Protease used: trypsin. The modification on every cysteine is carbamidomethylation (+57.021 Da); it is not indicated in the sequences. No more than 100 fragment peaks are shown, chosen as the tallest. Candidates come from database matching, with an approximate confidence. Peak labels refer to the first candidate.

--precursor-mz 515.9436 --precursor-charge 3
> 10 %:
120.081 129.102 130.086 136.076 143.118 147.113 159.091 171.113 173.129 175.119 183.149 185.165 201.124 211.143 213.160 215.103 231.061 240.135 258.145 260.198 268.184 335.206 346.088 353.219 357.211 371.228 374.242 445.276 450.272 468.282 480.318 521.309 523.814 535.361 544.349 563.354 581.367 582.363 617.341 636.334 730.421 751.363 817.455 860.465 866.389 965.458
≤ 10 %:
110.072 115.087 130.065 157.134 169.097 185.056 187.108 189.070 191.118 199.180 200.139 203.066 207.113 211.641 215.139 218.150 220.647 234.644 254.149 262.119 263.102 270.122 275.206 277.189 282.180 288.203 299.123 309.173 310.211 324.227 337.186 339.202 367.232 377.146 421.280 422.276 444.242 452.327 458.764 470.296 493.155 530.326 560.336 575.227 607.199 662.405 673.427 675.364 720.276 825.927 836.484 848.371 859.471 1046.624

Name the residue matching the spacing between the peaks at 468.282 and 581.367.
The residue mass of leucine or isoleucine (L/I) is 113.084, which matches the gap of 113.085.

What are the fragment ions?
120.081 [Imm-F], 129.102 [y1-H2O], 130.086 [y1-NH3], 147.113 [y1], 183.149 [internal-LP-CO], 185.165 [internal-IV-CO], 187.108 [internal-VD-CO], 203.066 [internal-DD-CO], 211.143 [internal-LP], 213.160 [internal-IV], 215.103 [internal-VD], 231.061 [internal-DD], 234.644 [b4++], 240.135 [b2-H2O], 258.145 [b2], 260.198 [y2], 262.119 [internal-FN], 263.102 [internal-DF], 282.180 [b5-H2O++], 310.211 [internal-PIV], 324.227 [internal-LPI], 346.088 [internal-DDD], 353.219 [b3-H2O], 357.211 [y3-NH3], 371.228 [b3], 374.242 [y3], 377.146 [internal-DFN], 450.272 [b4-H2O], 452.327 [internal-KLPI], 468.282 [b4], 493.155 [internal-DDDF], 521.309 [y4], 563.354 [b5-H2O], 581.367 [b5], 636.334 [y5], 751.363 [y6], 848.371 [y7-H2O], 866.389 [y7], 965.458 [y8]

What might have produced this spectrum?
1. EKLPIVDDDFNLK (near certain)
Apparently also in the isolation window: GLEWVANIK (2+), giving 171.113 [b2], 445.276 [y4], 544.349 [y5], 730.421 [y6], 859.471 [y7]